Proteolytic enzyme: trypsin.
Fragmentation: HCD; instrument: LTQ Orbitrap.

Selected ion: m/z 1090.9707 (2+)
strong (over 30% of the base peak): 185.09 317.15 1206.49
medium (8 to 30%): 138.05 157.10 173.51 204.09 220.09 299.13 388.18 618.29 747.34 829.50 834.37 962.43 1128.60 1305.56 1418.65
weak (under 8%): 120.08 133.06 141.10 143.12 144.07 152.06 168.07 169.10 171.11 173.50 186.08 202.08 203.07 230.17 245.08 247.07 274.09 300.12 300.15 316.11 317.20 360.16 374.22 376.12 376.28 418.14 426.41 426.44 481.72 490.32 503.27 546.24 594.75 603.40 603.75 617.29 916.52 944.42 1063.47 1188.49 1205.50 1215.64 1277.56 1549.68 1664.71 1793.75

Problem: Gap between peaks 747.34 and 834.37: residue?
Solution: A gap of 87.03 fits serine (S), residue mass 87.03.

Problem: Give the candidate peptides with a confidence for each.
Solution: [TMT6plex]-SGEDESQEDVLMDEAPSN
How sure: firm, 99%
Other candidates: none

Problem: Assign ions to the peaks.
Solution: {"y1": 133.06, "int. AP-28": 141.10, "int. PS-28": 157.10, "int. AP": 169.10, "int. PS": 185.09, "y2-18": 202.08, "y2-17": 203.07, "y2": 220.09, "tag ion": 230.17, "int. ED": 245.08, "int. MD": 247.07, "y3-18": 299.13, "y3-17": 300.12, "int. DEA": 316.11, "y3": 317.15, "b1": 317.20, "int. LMD": 360.16, "b2": 374.22, "int. MDE": 376.12, "y4": 388.18, "b3": 503.27, "b4": 618.29, "b5": 747.34, "b6": 834.37, "b7-18": 944.42, "b7": 962.43, "b9-18": 1188.49, "b9": 1206.49, "a10": 1277.56, "b10": 1305.56, "b11": 1418.65, "b12": 1549.68, "b13": 1664.71, "b14": 1793.75}

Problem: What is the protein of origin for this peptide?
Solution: E3 ubiquitin-protein ligase HUWE1 (HUWE1, Q7Z6Z7), residues 2372 to 2389.

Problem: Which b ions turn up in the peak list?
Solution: b1, b2, b3, b4, b5, b6, b7, b9, b10, b11, b12, b13 and b14.

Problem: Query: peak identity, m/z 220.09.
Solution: m/z: 220.09 | Ion: y2 | Description: the last 2 residues (SN), charge 1+

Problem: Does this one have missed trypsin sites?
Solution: Zero missed sites.